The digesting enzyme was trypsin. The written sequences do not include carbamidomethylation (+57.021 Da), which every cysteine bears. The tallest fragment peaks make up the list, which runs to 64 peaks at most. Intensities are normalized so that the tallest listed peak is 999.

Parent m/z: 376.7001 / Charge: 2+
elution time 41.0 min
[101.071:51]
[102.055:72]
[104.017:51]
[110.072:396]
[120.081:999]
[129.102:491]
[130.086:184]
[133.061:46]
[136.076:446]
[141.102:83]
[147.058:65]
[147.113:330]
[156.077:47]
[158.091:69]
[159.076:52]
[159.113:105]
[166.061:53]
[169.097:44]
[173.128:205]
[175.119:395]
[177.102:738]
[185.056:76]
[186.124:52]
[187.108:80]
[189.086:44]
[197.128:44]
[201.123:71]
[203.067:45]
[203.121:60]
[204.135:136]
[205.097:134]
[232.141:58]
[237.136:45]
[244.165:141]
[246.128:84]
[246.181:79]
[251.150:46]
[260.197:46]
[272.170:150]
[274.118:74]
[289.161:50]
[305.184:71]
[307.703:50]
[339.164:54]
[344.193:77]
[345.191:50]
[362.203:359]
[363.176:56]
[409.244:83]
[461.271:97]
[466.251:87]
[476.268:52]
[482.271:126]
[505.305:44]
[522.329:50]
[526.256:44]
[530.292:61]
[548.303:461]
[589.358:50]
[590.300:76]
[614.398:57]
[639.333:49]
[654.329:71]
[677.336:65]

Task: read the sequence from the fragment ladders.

The precursor sits at m/z 376.7001 with charge 2+, so the neutral mass is 751.386 Da.

We read the y series from the C-terminus, starting from water plus a proton (19.018):
y1 147.113: +128.095 = K
y2 204.135: +57.022 = G
y3 305.184: +101.049 = T
y4 362.203: +57.019 = G
y5 461.271: +99.068 = V
y6 548.303: +87.032 = S
Subtracting the last y ion from MH+: 204.09 = perhaps F + G (order unknown)

These steps get as far as [gap 204.09]SVGTGK, leaving the gaps open.

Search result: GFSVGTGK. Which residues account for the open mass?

GF accounts for the 204.09 gap (calc. 204.090).
The whole peptide comes to 751.386 Da, against 751.386 measured.

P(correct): 99%
Fragment ions:
ion	m/z
y1	147.11
y2	204.14
y3	305.18
y4	362.20
y5	461.27
y6	548.30
b2	205.10
y1-H2O	129.10
y1-NH3	130.09
y2-H2O	186.12
y2-NH3	187.11
y4-H2O	344.19
y6-H2O	530.29
b3-H2O	274.12
a2	177.10
internal-GT	159.08
immonium F	120.08